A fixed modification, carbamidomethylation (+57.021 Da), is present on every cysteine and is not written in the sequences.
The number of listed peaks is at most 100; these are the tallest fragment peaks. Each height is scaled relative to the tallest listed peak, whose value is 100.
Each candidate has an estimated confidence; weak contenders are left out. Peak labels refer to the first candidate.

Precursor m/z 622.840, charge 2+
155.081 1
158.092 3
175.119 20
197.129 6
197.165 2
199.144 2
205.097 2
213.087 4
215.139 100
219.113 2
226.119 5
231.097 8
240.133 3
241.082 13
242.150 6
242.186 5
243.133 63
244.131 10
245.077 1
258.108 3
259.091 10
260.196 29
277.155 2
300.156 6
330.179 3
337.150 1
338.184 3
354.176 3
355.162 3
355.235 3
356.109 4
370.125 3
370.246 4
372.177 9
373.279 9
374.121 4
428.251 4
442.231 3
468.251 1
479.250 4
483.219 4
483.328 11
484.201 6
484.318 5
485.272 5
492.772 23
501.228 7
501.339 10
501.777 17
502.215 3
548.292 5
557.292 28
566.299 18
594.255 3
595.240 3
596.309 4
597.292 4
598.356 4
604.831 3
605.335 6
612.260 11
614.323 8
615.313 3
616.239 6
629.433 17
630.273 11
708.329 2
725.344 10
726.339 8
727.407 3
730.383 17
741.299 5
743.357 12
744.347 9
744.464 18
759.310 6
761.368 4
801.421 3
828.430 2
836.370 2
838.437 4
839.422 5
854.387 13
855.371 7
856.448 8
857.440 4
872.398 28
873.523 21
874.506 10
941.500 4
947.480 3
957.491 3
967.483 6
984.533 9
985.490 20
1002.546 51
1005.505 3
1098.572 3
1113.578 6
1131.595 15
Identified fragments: y(2)+ +LK at 260.196 | y(3)+ +I at 373.279 | y(4)+ +Q at 501.339 | y(5)+ +K at 629.433 | y(6)+ +D at 744.464 | y(8)+ +EE at 1002.546 | y(8)++ at 501.777 | y(9)+ +E at 1131.595 | y(9)++ at 566.299 | b(2)+ +LE at 243.133 | b(3)+ +E at 372.177 | b(5)+ +ED at 616.239 | b(6)+ +K at 744.347 | b(7)+ +Q at 872.398 | b(8)+ +I at 985.490 | b(9)+ +L at 1098.572 | y(2)-H2O+ at 242.186 | y(4)-H2O+ at 483.328 | y(4)-NH3+ at 484.318 | y(7)-H2O++ at 428.251 | y(8)-H2O+ at 984.533 | y(8)-H2O++ at 492.772 | y(9)-H2O+ at 1113.578 | y(9)-H2O++ at 557.292 | b(6)-H2O+ at 726.339 | b(7)-H2O+ at 854.387 | b(7)-NH3+ at 855.371 | b(8)-H2O+ at 967.483 | a(2)+ at 215.139 | a(8)+ at 957.491 | precursor-NH3++ at 614.323 | int. EE-CO at 231.097 | int. EE-H2O at 241.082 | int. QI at 242.150 | int. DK at 244.131 | int. ED at 245.077 | int. EE at 259.091 | int. QIL at 355.235 | int. EED-H2O at 356.109 | int. KQI at 370.246 | int. EED at 374.121 | int. DKQI at 485.272 | int. EDKQ at 501.228 | int. EEDK at 502.215
What it could be:
1. LEEEDKQILK, probability 0.99
Modified residues: none
Molecular formula: C54H93N13O20
Intensity explained: 69%
Source protein: FeS assembly ATPase SufC (sufC, Q5LRV5)
Residues: 11-20
Species: Ruegeria pomeroyi
Measured neutral mass: 1243.665 Da
Order taken from the database: none
Another precursor seems to contribute: ADLAAAPGTAASAR, charge 2, m/z 621.82; its peaks: y(1)+ at 175.119 | b(3)+ at 300.156 | b(5)+ at 442.231 | y(8)+ at 730.383 | y(9)+ at 801.421 | b(10)+ at 839.422

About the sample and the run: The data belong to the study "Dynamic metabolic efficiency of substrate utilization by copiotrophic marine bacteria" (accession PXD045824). Species listed for the study: Alteromonas macleodii and Ruegeria pomeroyi DSS-3. Experimental condition: strain: DSS-3; material: cells; medium: acetate. The enzyme used for digestion was trypsin. Acquisition instrument: Orbitrap Fusion.